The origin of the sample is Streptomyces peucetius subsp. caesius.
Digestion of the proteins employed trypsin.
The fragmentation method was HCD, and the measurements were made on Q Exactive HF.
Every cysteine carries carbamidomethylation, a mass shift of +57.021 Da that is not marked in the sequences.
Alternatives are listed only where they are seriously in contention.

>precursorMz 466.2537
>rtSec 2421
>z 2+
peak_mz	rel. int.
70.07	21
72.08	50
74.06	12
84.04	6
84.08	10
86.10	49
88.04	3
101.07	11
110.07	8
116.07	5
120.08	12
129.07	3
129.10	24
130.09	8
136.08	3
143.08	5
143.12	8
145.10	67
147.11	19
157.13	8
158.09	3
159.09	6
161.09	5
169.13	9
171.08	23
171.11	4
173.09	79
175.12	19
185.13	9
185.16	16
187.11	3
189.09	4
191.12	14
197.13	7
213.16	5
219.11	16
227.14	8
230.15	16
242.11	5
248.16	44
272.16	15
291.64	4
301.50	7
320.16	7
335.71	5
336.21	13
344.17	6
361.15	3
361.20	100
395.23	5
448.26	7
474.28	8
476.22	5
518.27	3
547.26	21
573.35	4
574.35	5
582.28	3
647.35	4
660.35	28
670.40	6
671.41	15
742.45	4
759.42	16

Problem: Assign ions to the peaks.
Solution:
- 175.12: y1+ +R
- 361.20: y2+ +W
- 476.22: y3+ +D
- 547.26: y4+ +A
- 660.35: y5+ +L
- 759.42: y6+ +V
- 173.09: b2+ +TA
- 272.16: b3+ +V
- 158.09: y1-NH3+
- 344.17: y2-NH3+
- 74.06: a1+
- 145.10: a2+
- 143.12: internal AV-CO
- 157.13: internal LA-CO
- 171.11: internal AV
- 185.13: internal LA
- 185.16: internal VL-CO
- 213.16: internal VL
- 72.08: Imm-V
- 86.10: Imm-L/I
- 88.04: Imm-D
- 159.09: Imm-W

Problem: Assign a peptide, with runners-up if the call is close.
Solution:
* TAVLADWR, probability 99%

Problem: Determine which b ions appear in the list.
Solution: b2 and b3.

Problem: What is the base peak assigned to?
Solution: The signal at m/z 361.20 corresponds to y2+, namely the last 2 residues (WR), charge 1+.